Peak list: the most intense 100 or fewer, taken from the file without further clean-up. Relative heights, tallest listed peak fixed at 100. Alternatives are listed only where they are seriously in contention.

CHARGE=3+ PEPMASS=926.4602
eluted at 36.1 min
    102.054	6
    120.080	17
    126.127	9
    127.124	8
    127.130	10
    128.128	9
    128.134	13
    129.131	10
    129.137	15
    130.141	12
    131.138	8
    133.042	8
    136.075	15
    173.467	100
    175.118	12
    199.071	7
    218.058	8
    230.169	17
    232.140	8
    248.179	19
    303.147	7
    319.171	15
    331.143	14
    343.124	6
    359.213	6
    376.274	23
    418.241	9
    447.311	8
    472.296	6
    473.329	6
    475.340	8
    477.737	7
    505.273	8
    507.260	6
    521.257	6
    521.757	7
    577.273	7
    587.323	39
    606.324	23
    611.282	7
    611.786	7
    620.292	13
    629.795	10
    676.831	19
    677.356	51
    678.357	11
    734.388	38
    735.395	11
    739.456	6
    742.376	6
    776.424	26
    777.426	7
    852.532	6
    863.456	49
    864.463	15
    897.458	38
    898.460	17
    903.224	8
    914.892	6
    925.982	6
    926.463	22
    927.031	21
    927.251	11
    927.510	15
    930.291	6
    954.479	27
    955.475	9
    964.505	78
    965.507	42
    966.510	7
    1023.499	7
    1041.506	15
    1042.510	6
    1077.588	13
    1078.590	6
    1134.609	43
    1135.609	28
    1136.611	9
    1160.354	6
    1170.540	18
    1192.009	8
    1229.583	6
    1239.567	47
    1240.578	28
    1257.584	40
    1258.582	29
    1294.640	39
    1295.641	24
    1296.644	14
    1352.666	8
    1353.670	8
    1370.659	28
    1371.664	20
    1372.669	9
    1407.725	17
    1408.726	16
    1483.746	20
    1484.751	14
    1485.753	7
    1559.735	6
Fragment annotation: 175.118 (y1+) | 232.140 (y2+) | 319.171 (y3+) | 418.241 (y4+) | 505.273 (y5+) | 606.324 (y6+) | 677.356 (y7+) | 776.424 (y8+) | 863.456 (y9+) | 964.505 (y10+) | 1077.588 (y11+) | 1134.609 (y12+) | 1294.640 (y13+) | 1407.725 (y14+) | 359.213 (b1+) | 472.296 (b2+) | 587.323 (b3+) | 734.388 (b4+) | 897.458 (b5+) | 954.479 (b6+) | 1041.506 (b7+) | 1170.540 (b8+) | 1257.584 (b9+) | 1370.659 (b10+) | 1483.746 (b11+) | 1023.499 (b7-H2O+) | 1239.567 (b9-H2O+) | 1352.666 (b10-H2O+) | 1229.583 (a9+) | 926.463 (precursor+++) | 218.058 (internal-C(cam)G) | 331.143 (internal-LC(cam)G) | 102.054 (imm(E)) | 120.080 (imm(F)) | 133.042 (imm(C(cam))) | 136.075 (imm(Y)) | 230.169 (cleaved tag) | 126.127 (reporter ion) | 127.124 (reporter ion) | 127.130 (reporter ion) | 128.128 (reporter ion) | 128.134 (reporter ion) | 129.131 (reporter ion) | 129.137 (reporter ion) | 130.141 (reporter ion) | 131.138 (reporter ion) | 678.357 (y7+ iso1) | 735.395 (b4+ iso1) | 777.426 (y8+ iso1) | 864.463 (y9+ iso1) | 898.460 (b5+ iso1) | 955.475 (b6+ iso1) | 965.507 (y10+ iso1) | 966.510 (y10+ iso2) | 1042.510 (b7+ iso1) | 1078.590 (y11+ iso1) | 1135.609 (y12+ iso1) | 1136.611 (y12+ iso2) | 1240.578 (b9-H2O+ iso1) | 1258.582 (b9+ iso1) | 1295.641 (y13+ iso1) | 1296.644 (y13+ iso2) | 1353.670 (b10-H2O+ iso1) | 1371.664 (b10+ iso1) | 1372.669 (b10+ iso2) | 1408.726 (y14+ iso1) | 1484.751 (b11+ iso1) | 1485.753 (b11+ iso2)
Proposed sequence: (tmt)-ELN(deam)FYGSESILC(cam)GITSVATSVSGR
Probability: 99%
PTMs: a TMT 6/10/11-plex tag on the N-terminus, deamidation on N3 and carbamidomethylation on C12
Chemical formula: C117[13C]4H194N29[15N]O42S
Monoisotopic mass: 2776.3792 Da
Intensity explained: 77%
Bonds covered: 23 of 23
Protein's organism: Chaetomium thermophilum
Neutral mass: 2776.359 Da
Residues whose order the peaks leave open: none

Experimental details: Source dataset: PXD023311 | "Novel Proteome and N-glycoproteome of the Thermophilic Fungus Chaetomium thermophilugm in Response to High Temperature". Sample species: Thermochaetoides thermophila. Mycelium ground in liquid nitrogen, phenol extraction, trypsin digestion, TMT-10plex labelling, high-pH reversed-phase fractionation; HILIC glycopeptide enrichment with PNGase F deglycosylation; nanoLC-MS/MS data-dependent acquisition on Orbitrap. Sample details: strain: CGMCC 3.17990; material: mycelium; medium: CCM medium; time: 3 days growth; temperature: 30, 50 and 55 °C mixed in one TMT set; fraction: 13. Enzymatic digestion was performed using trypsin. Fragmentation by HCD; spectra measured on Q Exactive Plus.